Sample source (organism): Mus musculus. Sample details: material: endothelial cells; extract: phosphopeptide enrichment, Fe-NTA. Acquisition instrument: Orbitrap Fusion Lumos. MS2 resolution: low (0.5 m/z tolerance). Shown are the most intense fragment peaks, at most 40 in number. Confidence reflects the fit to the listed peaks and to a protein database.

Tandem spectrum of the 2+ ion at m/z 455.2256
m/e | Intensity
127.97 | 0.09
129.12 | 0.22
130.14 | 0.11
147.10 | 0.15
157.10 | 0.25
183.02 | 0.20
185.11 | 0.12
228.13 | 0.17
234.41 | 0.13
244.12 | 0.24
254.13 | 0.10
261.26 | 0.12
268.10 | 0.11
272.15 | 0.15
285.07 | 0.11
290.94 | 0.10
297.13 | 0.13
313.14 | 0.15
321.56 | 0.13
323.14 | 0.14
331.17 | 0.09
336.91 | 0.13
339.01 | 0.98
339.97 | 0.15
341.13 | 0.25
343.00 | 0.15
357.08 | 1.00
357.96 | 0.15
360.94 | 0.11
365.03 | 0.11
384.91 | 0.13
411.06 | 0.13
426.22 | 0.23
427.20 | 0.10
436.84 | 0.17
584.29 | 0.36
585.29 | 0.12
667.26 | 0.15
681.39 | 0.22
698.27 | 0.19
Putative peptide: LNS[Phospho]ALSPK 0.65; LNSALS[Phospho]PK 0.35
The site of the modification is ambiguous.
Protein: Msx2-interacting protein (Spen, Q62504); Protein positions: 1072-1079; Measured neutral mass: 908.437 Da
Interpreted peaks under the best match: y1-H2O = 129.12; y1 = 147.10; b2 = 228.13; y2 = 244.12; b3-H3PO4 = 297.13; y3-H2O = 313.14; y3 = 331.17; y4-H2O = 426.22; y6-H3PO4 = 584.29; y6-H3PO4 iso1 = 585.29; y7-H3PO4 = 698.27